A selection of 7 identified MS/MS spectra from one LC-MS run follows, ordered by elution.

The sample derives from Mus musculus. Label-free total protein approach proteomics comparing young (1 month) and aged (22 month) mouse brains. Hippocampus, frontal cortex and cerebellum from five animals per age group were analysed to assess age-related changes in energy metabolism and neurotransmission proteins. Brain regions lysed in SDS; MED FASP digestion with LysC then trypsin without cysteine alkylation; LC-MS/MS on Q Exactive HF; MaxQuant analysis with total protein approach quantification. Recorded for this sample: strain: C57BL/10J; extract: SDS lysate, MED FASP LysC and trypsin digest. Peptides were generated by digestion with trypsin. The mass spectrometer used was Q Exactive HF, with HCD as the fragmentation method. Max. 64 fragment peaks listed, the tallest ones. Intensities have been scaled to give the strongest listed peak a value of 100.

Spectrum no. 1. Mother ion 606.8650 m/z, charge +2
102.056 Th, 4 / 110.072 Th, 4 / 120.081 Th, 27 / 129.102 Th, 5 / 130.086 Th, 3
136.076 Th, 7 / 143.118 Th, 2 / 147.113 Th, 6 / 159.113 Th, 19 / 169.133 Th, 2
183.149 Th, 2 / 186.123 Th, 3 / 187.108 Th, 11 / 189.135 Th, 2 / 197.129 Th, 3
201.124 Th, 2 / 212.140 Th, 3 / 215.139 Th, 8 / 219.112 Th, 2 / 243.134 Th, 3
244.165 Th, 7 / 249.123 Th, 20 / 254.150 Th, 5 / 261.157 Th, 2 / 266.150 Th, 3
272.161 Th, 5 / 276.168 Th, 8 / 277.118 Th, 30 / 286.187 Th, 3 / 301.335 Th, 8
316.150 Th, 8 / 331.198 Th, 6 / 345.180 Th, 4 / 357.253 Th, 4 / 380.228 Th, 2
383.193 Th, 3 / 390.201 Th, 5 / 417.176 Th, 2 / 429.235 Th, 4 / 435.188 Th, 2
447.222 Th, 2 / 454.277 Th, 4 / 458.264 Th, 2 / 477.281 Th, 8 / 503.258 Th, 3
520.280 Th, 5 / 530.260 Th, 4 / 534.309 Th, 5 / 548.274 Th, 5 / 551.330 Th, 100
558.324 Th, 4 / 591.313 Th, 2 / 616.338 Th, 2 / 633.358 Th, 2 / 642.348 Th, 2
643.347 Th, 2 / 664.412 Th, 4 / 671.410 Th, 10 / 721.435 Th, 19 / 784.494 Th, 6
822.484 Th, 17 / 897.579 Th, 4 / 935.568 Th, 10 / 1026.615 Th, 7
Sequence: SVELIIQVSPK (99%)
Formula: C55H97N13O17
Calculated monoisotopic mass: 1211.7125 Da
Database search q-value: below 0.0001
Peaks accounted for: 102.056: immonium E, 129.102: y1-18, 130.086: y1-17, 147.113: y1, 159.113: a2, 187.108: b2, 244.165: y2, 316.150: b3, 331.198: y3, 429.235: b4, 558.324: y5, 671.410: y6, 784.494: y7, 897.579: y8, 1026.615: y9

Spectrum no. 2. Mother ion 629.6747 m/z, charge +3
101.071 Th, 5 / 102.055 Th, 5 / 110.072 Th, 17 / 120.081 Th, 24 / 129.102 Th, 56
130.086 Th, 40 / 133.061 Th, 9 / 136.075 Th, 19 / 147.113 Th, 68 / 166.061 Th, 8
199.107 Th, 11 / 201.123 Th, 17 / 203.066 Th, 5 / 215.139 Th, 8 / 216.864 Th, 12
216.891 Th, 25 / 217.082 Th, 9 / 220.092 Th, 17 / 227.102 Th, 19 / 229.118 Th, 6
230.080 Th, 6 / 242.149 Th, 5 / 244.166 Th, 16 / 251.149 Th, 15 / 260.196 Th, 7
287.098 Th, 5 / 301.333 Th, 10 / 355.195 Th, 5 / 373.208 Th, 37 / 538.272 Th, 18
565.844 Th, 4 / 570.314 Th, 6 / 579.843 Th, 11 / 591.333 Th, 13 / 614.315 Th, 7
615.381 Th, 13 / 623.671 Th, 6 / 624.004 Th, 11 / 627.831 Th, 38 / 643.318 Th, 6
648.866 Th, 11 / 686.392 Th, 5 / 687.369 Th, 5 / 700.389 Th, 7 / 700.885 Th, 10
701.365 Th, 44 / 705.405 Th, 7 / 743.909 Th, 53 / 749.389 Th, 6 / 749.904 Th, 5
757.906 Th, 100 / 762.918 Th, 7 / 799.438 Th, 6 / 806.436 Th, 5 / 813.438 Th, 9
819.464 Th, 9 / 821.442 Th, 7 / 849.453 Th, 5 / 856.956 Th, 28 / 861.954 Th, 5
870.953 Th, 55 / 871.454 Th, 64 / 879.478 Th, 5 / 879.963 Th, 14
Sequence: DLSRGNINLRDFLPEK (99%)
Formula: C82H135N25O26
Calculated monoisotopic mass: 1886.0010 Da
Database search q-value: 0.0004
Peaks accounted for: 102.055: immonium E, 120.081: immonium F, 129.102: y1-18, 130.086: y1-17, 147.113: y1, 199.107: internal-PE-28, 201.123: a2, 227.102: internal-PE, 229.118: b2, 355.195: y3-18, 373.208: y3, 570.314: b10^2, 591.333: y15^3, 623.671: precursor-18^3, 624.004: precursor-17^3, 627.831: b11^2, 643.318: b6, 701.365: b12^2, 749.389: b13-17^2, 757.906: b13^2, 806.436: b14^2, 821.442: y14-17^2, 861.954: b15-18^2, 870.953: b15^2, 871.454: b15^2 iso1

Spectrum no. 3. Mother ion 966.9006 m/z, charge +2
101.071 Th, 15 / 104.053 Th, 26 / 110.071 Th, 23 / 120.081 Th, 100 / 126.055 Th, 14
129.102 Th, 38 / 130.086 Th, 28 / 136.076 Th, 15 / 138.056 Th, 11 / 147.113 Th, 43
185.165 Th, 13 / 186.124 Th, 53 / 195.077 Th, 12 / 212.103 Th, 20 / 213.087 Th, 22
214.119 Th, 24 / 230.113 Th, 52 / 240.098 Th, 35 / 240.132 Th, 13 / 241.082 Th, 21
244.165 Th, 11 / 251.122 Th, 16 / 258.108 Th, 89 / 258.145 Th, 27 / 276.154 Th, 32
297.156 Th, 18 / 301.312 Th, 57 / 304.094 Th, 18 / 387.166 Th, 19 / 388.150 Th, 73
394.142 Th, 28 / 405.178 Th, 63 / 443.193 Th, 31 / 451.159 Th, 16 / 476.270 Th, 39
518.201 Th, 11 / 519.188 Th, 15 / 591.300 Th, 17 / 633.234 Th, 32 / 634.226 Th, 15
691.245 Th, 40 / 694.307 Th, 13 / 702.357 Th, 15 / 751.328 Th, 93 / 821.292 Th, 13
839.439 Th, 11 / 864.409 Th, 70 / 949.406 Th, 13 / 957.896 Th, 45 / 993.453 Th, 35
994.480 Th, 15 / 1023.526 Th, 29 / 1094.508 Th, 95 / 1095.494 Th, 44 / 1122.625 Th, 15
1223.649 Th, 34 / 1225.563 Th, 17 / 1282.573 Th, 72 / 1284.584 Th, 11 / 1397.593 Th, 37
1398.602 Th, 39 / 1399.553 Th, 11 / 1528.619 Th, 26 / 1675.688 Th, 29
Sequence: QEFMDGMTELGCDSIEK (99%)
Formula: C79H125N19O31S3
Calculated monoisotopic mass: 1931.7951 Da
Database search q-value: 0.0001
Peaks accounted for: 101.071: a1, 104.053: immonium M, 120.081: immonium F, 129.102: y1-18, 130.086: y1-17, 147.113: y1, 230.113: a2, 240.098: b2-18, 241.082: b2-17, 258.108: b2, 258.145: y2-18, 276.154: y2, 304.094: internal-MDG, 387.166: b3-18, 388.150: b3-17, 394.142: internal-FMD, 405.178: b3, 476.270: y4, 518.201: b4-18, 519.188: b4-17, 591.300: y5, 633.234: b5-18, 634.226: b5-17, 691.245: b6-17, 694.307: y6, 751.328: y7, 821.292: b7-18, 864.409: y8, 957.896: precursor-18^2, 993.453: y9, 1094.508: y10, 1225.563: y11, 1282.573: y12, 1397.593: y13, 1398.602: y13 iso1, 1528.619: y14, 1675.688: y15

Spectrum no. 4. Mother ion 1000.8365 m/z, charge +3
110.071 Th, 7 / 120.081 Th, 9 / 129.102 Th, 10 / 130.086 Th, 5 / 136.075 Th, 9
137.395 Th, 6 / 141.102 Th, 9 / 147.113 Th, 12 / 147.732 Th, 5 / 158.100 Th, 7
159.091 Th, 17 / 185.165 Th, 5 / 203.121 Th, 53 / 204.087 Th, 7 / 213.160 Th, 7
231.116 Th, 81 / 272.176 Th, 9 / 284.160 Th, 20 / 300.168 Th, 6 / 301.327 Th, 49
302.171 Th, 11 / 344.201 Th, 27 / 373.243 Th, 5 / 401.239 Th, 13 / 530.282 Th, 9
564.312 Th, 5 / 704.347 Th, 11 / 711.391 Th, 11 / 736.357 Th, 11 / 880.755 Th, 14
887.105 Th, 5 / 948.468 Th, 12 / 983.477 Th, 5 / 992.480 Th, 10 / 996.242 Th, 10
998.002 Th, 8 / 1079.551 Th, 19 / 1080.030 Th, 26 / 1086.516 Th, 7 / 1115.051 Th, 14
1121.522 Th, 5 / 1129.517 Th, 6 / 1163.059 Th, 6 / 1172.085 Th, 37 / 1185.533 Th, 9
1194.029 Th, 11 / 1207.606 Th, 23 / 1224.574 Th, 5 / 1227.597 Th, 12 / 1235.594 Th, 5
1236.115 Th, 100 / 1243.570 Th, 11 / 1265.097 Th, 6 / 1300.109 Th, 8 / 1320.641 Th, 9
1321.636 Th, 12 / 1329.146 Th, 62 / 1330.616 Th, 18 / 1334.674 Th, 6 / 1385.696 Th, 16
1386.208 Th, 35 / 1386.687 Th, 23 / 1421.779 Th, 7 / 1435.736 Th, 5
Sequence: MVIWGANAYVTEEDSRIYQGIRDVSK (90%)
Formula: C132H206N36O42S
Calculated monoisotopic mass: 2999.4811 Da
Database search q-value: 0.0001
Peaks accounted for: 129.102: y1-18, 130.086: y1-17, 136.075: immonium Y, 147.113: y1, 159.091: immonium W, 185.165: internal-VI-28, 203.121: a2, 213.160: internal-VI, 231.116: b2, 344.201: b3, 530.282: b4, 711.391: y12^2, 948.468: y16^2, 998.002: y17^2, 1079.551: y18^2, 1115.051: y19^2, 1163.059: y20-18^2, 1172.085: y20^2, 1207.606: y21^2, 1227.597: y22-17^2, 1236.115: y22^2, 1320.641: y23-17^2, 1329.146: y23^2, 1385.696: y24^2, 1386.208: y24^2 iso1, 1421.779: y12

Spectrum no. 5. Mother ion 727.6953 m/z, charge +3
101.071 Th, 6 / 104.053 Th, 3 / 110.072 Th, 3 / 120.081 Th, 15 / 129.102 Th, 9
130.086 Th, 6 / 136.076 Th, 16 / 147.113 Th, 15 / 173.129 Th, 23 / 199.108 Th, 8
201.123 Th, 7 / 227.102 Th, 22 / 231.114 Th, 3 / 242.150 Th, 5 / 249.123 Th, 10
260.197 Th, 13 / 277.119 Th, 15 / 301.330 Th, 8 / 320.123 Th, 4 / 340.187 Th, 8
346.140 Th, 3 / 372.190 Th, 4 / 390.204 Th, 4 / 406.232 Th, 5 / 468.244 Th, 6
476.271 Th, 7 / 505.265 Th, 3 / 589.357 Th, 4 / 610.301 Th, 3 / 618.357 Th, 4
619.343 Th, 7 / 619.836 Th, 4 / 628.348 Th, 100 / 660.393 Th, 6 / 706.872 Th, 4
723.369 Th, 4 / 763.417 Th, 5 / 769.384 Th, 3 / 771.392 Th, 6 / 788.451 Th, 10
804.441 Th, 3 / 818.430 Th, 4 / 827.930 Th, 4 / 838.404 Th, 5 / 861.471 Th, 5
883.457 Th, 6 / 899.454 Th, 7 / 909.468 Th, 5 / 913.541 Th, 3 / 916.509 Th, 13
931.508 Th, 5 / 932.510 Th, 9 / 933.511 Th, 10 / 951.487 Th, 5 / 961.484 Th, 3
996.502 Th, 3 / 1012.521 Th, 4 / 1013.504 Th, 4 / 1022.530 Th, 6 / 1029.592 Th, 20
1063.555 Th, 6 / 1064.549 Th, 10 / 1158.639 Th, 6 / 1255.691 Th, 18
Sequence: [Acetyl]-ASYYEILDVPRSASPDDIK (90%)
Formula: C97H149N23O34
Calculated monoisotopic mass: 2180.0637 Da
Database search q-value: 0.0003
Peaks accounted for: 129.102: y1-18, 130.086: y1-17, 136.076: immonium Y, 147.113: y1, 260.197: y2, 346.140: b3-18, 706.872: y13^2, 763.417: y14^2, 827.930: y15^2, 909.468: y16^2
Likely interfering peptide: SLPELQQALSELK [z=2] - 201.123: b2, 476.271: y4, 589.357: y5, 660.393: y6, 788.451: y7, 916.509: y8, 1029.592: y9, 1158.639: y10, 1255.691: y11

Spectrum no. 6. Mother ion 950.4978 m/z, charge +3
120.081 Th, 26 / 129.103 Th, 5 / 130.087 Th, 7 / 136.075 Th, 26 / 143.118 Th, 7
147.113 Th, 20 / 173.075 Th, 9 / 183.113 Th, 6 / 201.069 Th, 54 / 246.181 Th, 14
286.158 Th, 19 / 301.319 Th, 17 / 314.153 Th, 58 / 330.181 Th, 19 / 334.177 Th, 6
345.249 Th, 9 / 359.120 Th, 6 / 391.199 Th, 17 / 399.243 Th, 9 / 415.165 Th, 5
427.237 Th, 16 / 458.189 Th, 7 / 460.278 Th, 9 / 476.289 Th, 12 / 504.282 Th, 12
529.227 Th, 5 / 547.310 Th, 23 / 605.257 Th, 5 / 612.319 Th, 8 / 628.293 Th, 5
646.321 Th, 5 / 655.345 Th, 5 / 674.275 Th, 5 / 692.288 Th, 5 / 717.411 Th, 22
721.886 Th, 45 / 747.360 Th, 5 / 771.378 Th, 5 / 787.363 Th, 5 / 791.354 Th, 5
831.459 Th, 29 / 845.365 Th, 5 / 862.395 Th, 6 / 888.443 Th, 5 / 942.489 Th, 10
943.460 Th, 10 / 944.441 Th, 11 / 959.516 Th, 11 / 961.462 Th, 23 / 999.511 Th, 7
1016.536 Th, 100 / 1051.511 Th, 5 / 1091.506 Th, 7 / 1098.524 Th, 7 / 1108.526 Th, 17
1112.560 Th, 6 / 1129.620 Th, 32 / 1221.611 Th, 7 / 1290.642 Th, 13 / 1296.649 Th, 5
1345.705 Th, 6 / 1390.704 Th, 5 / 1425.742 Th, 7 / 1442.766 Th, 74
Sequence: GLYGINEDVFLSVPCILGQNGISDVVK (99%)
Formula: C128H205N31O40S
Calculated monoisotopic mass: 2848.4681 Da
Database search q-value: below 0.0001
Peaks accounted for: 120.081: immonium F, 129.103: y1-18, 130.087: y1-17, 136.075: immonium Y, 143.118: a2, 147.113: y1, 173.075: internal-PC-28, 201.069: internal-PC, 246.181: y2, 314.153: internal-PCI, 330.181: internal-CIL, 334.177: b3, 345.249: y3, 359.120: internal-NED, 391.199: b4, 427.237: internal-PCIL, 458.189: internal-NEDV, 460.278: y4, 476.289: a5, 504.282: b5, 547.310: y5, 612.319: internal-PCILGQ, 717.411: y7, 721.886: y14^2, 747.360: b7, 831.459: y8, 845.365: b8-17, 862.395: b8, 942.489: y9-17, 943.460: b9-18, 944.441: b9-17, 959.516: y9, 961.462: b9, 999.511: y10-17, 1016.536: y10, 1091.506: b10-17, 1108.526: b10, 1129.620: y11, 1221.611: b11, 1290.642: b12-18, 1345.705: y13, 1390.704: b13-17, 1425.742: y14-17, 1442.766: y14

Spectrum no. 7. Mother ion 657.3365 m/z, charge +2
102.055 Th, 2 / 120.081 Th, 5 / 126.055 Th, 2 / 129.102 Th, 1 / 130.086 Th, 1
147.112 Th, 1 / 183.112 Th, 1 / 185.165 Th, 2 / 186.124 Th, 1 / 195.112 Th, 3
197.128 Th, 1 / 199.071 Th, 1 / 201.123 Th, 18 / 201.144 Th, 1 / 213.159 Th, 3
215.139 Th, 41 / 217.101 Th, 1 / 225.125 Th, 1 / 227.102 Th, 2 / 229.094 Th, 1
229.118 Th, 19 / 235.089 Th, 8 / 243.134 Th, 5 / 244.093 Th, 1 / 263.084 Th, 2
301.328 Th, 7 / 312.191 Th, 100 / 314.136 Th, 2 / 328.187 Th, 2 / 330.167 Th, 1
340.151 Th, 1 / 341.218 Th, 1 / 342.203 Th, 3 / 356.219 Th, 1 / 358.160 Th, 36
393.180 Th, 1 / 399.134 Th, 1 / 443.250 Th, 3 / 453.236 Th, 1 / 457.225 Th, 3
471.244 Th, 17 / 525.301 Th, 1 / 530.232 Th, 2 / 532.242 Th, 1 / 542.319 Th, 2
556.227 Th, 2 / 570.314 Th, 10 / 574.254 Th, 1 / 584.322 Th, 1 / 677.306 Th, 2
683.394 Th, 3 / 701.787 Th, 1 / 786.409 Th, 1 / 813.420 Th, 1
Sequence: DLEIVLCSEPPV (99%)
Formula: C58H96N12O20S
Calculated monoisotopic mass: 1312.6585 Da
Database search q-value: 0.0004
Peaks accounted for: 102.055: immonium E, 185.165: internal-IV-28, 195.112: internal-PP, 197.128: y2-18, 201.123: a2, 213.159: internal-IV, 215.139: y2, 217.101: internal-LC, 225.125: internal-LE-18, 227.102: internal-EP, 229.118: b2, 243.134: internal-LE, 312.191: y3, 314.136: internal-SEP, 330.167: a3, 340.151: b3-18, 342.203: internal-EIV, 356.219: internal-LEI, 358.160: b3, 443.250: a4, 453.236: b4-18, 471.244: b4, 542.319: a5, 570.314: b5, 683.394: b6, 786.409: b7